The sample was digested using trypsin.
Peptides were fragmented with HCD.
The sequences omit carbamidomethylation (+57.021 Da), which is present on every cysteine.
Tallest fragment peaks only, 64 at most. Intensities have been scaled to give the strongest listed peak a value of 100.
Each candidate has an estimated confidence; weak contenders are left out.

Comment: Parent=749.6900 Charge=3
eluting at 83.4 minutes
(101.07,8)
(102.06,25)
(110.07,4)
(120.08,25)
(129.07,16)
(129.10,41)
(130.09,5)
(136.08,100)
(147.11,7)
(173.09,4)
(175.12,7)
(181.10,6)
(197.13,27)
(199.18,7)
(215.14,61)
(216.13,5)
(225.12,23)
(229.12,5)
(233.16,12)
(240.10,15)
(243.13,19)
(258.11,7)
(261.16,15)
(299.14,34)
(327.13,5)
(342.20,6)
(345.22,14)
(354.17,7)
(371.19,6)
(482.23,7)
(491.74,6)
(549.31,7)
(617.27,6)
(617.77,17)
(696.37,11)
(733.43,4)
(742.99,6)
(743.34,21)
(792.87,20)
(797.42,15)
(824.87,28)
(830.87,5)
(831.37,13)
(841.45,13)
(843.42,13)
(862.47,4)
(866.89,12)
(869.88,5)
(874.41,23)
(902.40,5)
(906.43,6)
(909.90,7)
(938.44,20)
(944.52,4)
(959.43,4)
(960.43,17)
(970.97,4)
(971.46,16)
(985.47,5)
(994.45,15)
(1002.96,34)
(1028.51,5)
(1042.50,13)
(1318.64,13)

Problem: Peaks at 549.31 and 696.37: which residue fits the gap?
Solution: gap=147.06; residue=phenylalanine (F); residue mass=147.07

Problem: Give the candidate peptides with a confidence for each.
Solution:
  EIEQVYRQDCETFGM(+15.99)VVK (90%)

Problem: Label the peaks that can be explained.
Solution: 101.07 (Q immonium) | 102.06 (a_1+) | 120.08 (F immonium) | 129.10 (y_1-H2O+) | 130.09 (y_1-NH3+) | 136.08 (Y immonium) | 147.11 (y_1+) | 215.14 (a_2+) | 225.12 (b_2-H2O+) | 240.10 (internal EQ-H2O) | 243.13 (b_2+) | 258.11 (internal EQ) | 354.17 (b_3-H2O+) | 371.19 (internal IEQ) | 482.23 (b_4-H2O+) | 549.31 (y_5+) | 696.37 (y_6+) | 743.34 (y_12++) | 792.87 (y_13-CH4SO++) | 797.42 (y_7+) | 824.87 (y_13++) | 862.47 (y_8-CH4SO+) | 874.41 (y_14++) | 906.43 (y_15-CH4SO++) | 938.44 (y_15++) | 970.97 (y_16-CH4SO++) | 994.45 (y_16-NH3++) | 1002.96 (y_16++) | 1028.51 (b_8-H2O+)

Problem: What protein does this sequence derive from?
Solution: Periphilin-1 (PPHLN1, Q8NEY8), residues 300 to 317.

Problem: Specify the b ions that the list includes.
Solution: b2.

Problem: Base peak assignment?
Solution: Peak m/z 136.08 -> Y immonium: the immonium ion of tyrosine.

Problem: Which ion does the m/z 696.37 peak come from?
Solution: m/z 696.37 corresponds to y_6+, i.e. the last 6 residues (FGMVVK), charge 1+.